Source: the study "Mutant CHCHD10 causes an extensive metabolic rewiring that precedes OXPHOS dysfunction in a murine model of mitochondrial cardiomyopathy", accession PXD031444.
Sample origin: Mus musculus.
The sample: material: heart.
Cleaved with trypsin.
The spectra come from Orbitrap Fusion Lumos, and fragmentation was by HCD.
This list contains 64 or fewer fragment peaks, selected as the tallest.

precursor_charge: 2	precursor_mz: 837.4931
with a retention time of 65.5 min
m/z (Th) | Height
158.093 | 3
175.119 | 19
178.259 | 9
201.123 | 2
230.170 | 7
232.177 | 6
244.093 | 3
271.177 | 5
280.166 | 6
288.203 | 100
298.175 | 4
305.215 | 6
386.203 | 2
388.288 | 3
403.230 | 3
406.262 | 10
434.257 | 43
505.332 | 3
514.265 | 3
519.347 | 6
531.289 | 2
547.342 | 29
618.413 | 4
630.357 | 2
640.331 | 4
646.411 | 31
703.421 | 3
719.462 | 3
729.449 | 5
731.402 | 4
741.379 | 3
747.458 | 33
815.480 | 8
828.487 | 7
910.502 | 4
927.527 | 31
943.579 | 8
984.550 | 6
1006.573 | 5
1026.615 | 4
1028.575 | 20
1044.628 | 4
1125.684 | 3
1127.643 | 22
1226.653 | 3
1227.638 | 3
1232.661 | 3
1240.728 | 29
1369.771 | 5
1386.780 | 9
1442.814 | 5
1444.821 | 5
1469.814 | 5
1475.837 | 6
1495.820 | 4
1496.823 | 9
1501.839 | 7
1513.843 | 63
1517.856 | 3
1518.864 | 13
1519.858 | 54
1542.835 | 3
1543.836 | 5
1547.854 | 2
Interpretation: [+304.2071]-EIVTPVTVQDLR - firm
Modified residues: a TMTpro tag on the N-terminus
From protein: Titin (Ttn, A2ASS6)
Protein's organism: Mus musculus
Explained peaks: y1-NH3+ (158.09), y1+ (175.12), internal VT (201.12), internal QD (244.09), y2-NH3+ (271.18), internal VTP-H2O (280.17), y2+ (288.20), internal VTP (298.18), intact tag (305.22), y3-NH3+ (386.20), y3+ (403.23), a1+ (406.26), b1+ (434.26), y4-NH3+ (514.27), a2+ (519.35), y4+ (531.29), b2+ (547.34), a3+ (618.41), y5+ (630.36), internal PVTVQD (640.33), b3+ (646.41), a4+ (719.46), b4-H2O+ (729.45), y6+ (731.40), b4+ (747.46), p-H2O++ (828.49), y8-NH3+ (910.50), y8+ (927.53), b6+ (943.58), b7-H2O+ (1026.62), y9+ (1028.58), b7+ (1044.63), b8-H2O+ (1125.68), y10+ (1127.64), y11+ (1240.73), b10+ (1386.78)